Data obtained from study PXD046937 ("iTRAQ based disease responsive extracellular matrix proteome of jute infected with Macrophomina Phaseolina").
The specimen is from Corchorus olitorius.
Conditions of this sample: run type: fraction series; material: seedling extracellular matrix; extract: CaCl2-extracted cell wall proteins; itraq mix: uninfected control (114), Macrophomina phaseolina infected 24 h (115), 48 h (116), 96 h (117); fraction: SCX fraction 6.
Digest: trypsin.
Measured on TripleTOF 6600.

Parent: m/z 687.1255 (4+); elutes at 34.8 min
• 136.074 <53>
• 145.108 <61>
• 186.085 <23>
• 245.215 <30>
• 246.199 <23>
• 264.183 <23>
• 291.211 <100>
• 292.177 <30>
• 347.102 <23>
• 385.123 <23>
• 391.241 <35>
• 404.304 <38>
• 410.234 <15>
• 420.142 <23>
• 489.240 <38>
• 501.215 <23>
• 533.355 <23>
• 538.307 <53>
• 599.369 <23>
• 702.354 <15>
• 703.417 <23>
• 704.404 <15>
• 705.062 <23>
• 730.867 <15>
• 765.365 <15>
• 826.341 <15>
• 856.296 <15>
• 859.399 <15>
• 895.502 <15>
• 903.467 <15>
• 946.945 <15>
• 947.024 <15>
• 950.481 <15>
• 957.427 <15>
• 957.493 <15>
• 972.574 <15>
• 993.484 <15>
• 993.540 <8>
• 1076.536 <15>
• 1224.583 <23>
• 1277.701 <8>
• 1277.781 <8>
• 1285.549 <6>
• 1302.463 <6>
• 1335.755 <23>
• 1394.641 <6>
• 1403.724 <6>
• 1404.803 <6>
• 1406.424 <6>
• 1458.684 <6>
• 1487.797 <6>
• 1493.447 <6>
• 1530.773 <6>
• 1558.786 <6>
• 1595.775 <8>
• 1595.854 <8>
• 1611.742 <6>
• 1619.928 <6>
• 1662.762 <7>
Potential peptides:
#1 [iTRAQ4plex]-FVFPAM[Oxidation]QNIHNAVTAAGLGNQIK[iTRAQ4plex] | good, 90%
Mods: an iTRAQ 4-plex tag on the N-terminus, oxidation on M6 and an iTRAQ 4-plex tag on K23
Explained intensity: 37%
Cleavages seen: 9 of 22
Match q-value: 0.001
Taxon: Corchorus olitorius
Observed mass: 2744.473 Da
Annotated peaks: intact tag (145.108), a1 (264.183), y1 (291.211), b1 (292.177), b2 (391.241), y2 (404.304), b3 (538.307), y11-H2O^2 (599.369), y5 (703.417), y19^3 (704.404), y17^2 (947.024), b12 (1530.773)